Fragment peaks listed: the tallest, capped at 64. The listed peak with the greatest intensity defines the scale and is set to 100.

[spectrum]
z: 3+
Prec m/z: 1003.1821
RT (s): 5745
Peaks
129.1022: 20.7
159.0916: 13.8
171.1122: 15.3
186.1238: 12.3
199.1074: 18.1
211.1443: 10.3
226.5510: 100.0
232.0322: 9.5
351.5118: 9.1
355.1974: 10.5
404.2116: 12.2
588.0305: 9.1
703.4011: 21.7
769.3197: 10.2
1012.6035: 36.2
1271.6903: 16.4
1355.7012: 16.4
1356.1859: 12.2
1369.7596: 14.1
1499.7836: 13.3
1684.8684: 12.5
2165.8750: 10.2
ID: TPVGGETFSYVGKWEVEEPIVSVIEGAK
How sure: 0.90
PTMs: none | Theoretical neutral mass: 3006.5226 Da | Precursor mass error: +0.6 ppm | Share of listed intensity explained: 53% | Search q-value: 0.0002 | Protein: Calnexin (FOMPIDRAFT_1040529, S8FQB4) | Residues: 1037-1064 | Residues whose order the peaks leave open: T1-P2, G5-K13, W14-E15, V16-E18, P19-V21, S22-I24, E25-K28
Ion assignments: {"1012.6035": "y10+", "703.4011": "y7+", "129.1022": "y1-H2O+", "199.1074": "b2+", "1355.7012": "y25++", "171.1122": "a2+", "1369.7596": "y13+", "159.0916": "immonium W", "1684.8684": "y15+", "186.1238": "internal GK", "404.2116": "y4+", "355.1974": "b4+", "211.1443": "internal PI"}

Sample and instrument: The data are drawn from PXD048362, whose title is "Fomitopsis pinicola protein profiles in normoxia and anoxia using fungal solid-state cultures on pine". The sample was taken from Fomitopsis pinicola. The protein sample was treated with trypsin for digestion. Instrument of acquisition: Orbitrap Exploris 480.